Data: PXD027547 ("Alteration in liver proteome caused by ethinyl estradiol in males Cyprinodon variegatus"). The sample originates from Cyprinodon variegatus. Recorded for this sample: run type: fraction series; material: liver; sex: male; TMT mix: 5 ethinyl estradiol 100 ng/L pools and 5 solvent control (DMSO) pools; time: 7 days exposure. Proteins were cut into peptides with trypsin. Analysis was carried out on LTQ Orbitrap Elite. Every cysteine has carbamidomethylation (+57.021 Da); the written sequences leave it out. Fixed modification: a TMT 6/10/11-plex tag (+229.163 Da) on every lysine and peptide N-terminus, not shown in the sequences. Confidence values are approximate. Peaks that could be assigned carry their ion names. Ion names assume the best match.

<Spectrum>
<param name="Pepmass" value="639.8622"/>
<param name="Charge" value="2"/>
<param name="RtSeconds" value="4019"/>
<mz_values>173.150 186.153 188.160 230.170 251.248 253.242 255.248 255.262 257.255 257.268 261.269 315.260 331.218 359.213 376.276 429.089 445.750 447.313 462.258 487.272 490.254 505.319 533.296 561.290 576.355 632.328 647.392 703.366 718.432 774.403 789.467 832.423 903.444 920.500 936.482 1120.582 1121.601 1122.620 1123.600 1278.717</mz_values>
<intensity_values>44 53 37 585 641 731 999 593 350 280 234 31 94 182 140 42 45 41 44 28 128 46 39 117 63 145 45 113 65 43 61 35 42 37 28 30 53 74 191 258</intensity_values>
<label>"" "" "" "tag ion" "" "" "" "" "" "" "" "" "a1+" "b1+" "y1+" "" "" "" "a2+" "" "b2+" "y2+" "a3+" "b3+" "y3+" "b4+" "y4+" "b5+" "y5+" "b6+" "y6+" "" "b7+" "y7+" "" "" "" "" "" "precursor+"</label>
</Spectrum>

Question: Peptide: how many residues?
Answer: Its length is 8 residues.

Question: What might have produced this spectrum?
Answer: EMAAAAEK
Match confidence: 99%

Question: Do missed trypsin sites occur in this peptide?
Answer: None present.

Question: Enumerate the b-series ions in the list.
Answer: b1, b2, b3, b4, b5, b6 and b7.